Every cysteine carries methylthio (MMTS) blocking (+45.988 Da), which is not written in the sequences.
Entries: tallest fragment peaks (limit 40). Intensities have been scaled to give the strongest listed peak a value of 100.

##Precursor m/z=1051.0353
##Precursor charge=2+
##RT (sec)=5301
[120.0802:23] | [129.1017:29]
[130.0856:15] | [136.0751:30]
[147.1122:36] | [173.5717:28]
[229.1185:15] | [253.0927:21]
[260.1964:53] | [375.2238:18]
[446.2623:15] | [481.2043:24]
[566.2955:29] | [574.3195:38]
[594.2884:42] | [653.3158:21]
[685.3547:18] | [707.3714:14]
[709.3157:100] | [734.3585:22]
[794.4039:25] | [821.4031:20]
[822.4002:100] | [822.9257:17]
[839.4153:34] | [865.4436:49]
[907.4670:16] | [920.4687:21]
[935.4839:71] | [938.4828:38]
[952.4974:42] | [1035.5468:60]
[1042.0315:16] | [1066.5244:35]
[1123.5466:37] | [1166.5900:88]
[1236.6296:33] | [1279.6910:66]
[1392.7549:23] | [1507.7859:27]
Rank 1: IDLDHDLIMGIYQGAADLK
Assignment confidence: 0.99
Not ruled out: none
Monoisotopic mass: 2100.0561 Da
Mass error: -0.0 ppm
Intensity explained: 76%
Bonds covered: 14 of 18
Source protein: E3 ubiquitin/ISG15 ligase TRIM25 (Trim25, Q61510)
Protein positions: 326-344
Organism: Mus musculus
Order taken from the database: I1-D2, L3-D4, Y12-Q13, G14-A15
Peak annotations:
y1 +K 147.1122
y2 +L 260.1964
y3 +D 375.2238
y4 +A 446.2623
y6 +GA 574.3195
y8 +YQ 865.4436
y10 +GI 1035.5468
y11 +M 1166.5900
y13 +LI 1392.7549
y14 +D 1507.7859
y15^2 +H 822.9257
b2 +ID 229.1185
b5 +LDH 594.2884
b6 +D 709.3157
b7 +L 822.4002
b8 +I 935.4839
b9 +M 1066.5244
b10 +G 1123.5466
b11 +I 1236.6296
y1-18 129.1017
y1-17 130.0856
y7-17 685.3547
a5 566.2955
a7 794.4039
p-18^2 1042.0315
int(DH) 253.0927
int(DLDH) 481.2043
immonium Y 136.0751

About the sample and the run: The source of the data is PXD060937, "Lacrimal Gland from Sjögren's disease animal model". organism=Mus musculus. Sample conditions: material: lacrimal gland; strain: BALB/c; health: healthy control; time: 38 weeks of age; extract: urea lysate, S-Trap tryptic digest. The proteins were cleaved with trypsin. Spectra were recorded on Orbitrap Fusion ETD using HCD fragmentation.